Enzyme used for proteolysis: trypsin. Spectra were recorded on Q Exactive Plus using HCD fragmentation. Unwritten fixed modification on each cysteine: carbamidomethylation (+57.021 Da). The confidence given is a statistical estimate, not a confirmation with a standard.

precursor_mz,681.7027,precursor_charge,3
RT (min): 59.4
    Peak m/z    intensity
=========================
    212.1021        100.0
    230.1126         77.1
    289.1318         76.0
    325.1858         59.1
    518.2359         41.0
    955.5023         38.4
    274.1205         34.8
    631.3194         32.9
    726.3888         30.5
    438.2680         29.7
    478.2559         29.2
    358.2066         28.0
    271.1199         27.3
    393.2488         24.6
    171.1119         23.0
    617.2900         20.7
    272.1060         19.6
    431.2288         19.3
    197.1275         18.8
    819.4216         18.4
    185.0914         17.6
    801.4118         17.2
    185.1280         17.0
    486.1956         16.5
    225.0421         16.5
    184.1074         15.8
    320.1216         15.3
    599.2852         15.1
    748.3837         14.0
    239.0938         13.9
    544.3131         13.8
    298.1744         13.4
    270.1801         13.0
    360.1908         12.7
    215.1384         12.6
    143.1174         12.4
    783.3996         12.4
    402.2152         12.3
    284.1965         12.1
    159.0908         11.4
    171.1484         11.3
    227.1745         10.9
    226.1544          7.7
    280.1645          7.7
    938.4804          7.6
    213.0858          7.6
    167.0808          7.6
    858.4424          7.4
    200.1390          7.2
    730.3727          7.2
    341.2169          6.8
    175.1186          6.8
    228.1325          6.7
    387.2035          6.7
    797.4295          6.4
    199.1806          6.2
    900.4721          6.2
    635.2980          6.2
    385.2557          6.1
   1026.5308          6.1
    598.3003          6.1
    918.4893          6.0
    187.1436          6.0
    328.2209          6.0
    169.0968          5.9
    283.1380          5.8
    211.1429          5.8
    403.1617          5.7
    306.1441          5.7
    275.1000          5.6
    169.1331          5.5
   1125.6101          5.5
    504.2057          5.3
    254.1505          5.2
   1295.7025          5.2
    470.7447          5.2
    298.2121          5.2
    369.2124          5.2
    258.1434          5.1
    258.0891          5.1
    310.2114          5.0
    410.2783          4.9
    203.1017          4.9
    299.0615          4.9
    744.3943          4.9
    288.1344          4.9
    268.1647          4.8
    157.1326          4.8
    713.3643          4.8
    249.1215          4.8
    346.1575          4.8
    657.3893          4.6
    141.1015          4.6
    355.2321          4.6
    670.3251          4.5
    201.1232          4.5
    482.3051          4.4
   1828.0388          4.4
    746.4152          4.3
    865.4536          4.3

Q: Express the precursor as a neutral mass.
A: Multiplying (m/z − 1.00728) by 3 gives a neutral mass of 2042.086 Da.

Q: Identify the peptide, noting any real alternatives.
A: DGFTTLLAVVAPNLLCKPN (99%)

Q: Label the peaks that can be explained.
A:
212.1021	y2-H2O
230.1126	y2
325.1858	int PNL
518.2359	y4
955.5023	y8
631.3194	y5
726.3888	int PNLLCK
438.2680	int PNLL
478.2559	y8++
358.2066	y3
617.2900	b6-H2O
819.4216	b8
801.4118	b8-H2O
320.1216	b3
748.3837	b7
270.1801	int AVV
402.2152	int LCK
284.1965	int LAV
938.4804	y8-NH3
213.0858	y2-NH3
858.4424	y7
730.3727	b7-H2O
341.2169	int NLL
387.2035	int LLC
900.4721	b9-H2O
635.2980	b6
1026.5308	y9
598.3003	int PNLLC
918.4893	b9
328.2209	int TLL
283.1380	int APN
403.1617	b4-H2O
306.1441	int GFT
1125.6101	y10
504.2057	b5-H2O
1295.7025	y12
298.2121	int LLA
310.2114	int TLL-H2O
744.3943	y6
288.1344	int GFT-H2O
268.1647	int VAP